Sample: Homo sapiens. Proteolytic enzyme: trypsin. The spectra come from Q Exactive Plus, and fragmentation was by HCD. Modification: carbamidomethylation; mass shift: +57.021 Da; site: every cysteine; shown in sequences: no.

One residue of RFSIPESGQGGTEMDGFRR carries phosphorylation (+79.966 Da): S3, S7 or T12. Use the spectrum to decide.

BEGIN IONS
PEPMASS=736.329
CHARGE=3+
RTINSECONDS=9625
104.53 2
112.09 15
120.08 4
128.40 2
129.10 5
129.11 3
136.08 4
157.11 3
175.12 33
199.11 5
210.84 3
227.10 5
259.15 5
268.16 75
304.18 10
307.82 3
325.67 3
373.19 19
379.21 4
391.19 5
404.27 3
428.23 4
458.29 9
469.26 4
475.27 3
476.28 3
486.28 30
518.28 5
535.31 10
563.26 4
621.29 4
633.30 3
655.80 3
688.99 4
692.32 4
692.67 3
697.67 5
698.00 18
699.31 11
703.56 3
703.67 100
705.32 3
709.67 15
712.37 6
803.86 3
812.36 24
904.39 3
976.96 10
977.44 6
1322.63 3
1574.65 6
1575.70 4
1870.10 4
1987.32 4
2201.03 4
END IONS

The modification resides on S3; written in full, RFS(ph)IPESGQGGTEMDGFRR. Modification at S3 explains y13^2+ at 699.31 and y15^2+ at 812.36; modification at S7 does not. The fragment evidence, y10^2+ at 563.26, y13^2+ at 699.31 and y15^2+ at 812.36, agrees with S3 but not with T12.

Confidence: 99%
Fragment annotation:
- immonium R-NH3, 112.09
- immonium F, 120.08
- a1, 129.11
- y1-H2O, 157.11
- y1, 175.12
- internal PE-CO, 199.11
- internal PE, 227.10
- y4^2+, 268.16
- b2, 304.18
- y5^2+, 325.67
- b3-H3PO4, 373.19
- y6^2+, 391.19
- b4-H3PO4, 486.28
- y4-NH3, 518.28
- y4, 535.31
- y10^2+, 563.26
- y5-NH3, 633.30
- y12^2+, 655.80
- y13^2+, 699.31
- parent-H3PO4^3+, 703.67
- b6-H3PO4, 712.37
- y15^2+, 812.36
- y18-H3PO4^2+, 976.96